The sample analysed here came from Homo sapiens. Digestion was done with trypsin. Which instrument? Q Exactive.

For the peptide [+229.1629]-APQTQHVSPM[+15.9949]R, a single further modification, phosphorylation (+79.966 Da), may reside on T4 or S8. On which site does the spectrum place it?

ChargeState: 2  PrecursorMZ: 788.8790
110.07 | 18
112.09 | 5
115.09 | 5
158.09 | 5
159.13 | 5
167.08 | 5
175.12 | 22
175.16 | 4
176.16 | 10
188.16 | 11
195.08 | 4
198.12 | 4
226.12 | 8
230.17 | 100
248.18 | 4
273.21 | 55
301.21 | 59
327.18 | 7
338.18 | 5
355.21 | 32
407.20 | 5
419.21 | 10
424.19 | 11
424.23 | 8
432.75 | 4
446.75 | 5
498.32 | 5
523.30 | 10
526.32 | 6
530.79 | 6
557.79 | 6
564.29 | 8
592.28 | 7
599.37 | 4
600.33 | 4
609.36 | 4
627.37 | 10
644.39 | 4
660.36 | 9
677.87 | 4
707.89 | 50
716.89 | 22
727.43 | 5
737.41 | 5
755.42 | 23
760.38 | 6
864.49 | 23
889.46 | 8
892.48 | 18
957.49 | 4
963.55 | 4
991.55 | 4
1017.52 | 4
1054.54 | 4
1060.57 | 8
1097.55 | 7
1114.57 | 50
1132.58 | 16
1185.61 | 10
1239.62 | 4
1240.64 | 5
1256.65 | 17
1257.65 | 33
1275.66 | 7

Agreement with b4 at 627.37, b5 at 755.42 and b6 at 892.48 is found for S8 but not for T4. It sits on S8: [+229.1629]-APQTQHVS[+79.9663]PM[+15.9949]R.

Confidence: firm
Peak assignments: whole tag = 230.17; b1 = 301.21; a1 = 273.21; y3-CH4SO = 355.21; a6 = 864.49; b5 = 755.42; y1 = 175.12; b6 = 892.48; immonium H = 110.07; y3 = 419.21; b4 = 627.37; b8-H3PO4 = 1060.57; PQTQH internal = 592.28; b3 = 526.32; b8-H3PO4++ = 530.79; a3 = 498.32; b6++ = 446.75; a5 = 727.43; y1-NH3 = 158.09; immonium R-NH3 = 112.09; b5-H2O = 737.41; b7 = 991.55; b4-H2O = 609.36; a4 = 599.37; a7 = 963.55